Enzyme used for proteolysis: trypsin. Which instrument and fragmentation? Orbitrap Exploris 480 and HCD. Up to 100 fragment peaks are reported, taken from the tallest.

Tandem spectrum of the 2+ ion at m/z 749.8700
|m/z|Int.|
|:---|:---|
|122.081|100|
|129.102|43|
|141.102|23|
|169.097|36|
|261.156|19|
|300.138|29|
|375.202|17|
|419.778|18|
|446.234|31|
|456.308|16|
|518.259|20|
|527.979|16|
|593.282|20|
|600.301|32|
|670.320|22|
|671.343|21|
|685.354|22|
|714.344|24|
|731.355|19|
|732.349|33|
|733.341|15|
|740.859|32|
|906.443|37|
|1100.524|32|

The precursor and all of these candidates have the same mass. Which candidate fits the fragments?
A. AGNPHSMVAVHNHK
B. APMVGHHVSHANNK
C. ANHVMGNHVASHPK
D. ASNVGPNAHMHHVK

Chosen: B (APMVGHHVSHANNK). b and y ions with a match: 1 for A, 11 for B, 1 for C and 1 for D.

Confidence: very high
Annotated peaks:
| m/z | ion |
|---|---|
| 129.102 | y1-H2O |
| 141.102 | a2 |
| 169.097 | b2 |
| 261.156 | y2 |
| 300.138 | b3 |
| 375.202 | y3 |
| 446.234 | y4 |
| 518.259 | b10-H2O^2+ |
| 593.282 | b6 |
| 600.301 | y11^2+ |
| 670.320 | y6 |
| 714.344 | y13^2+ |
| 740.859 | parent-H2O^2+ |
| 906.443 | y8 |
| 1100.524 | y10 |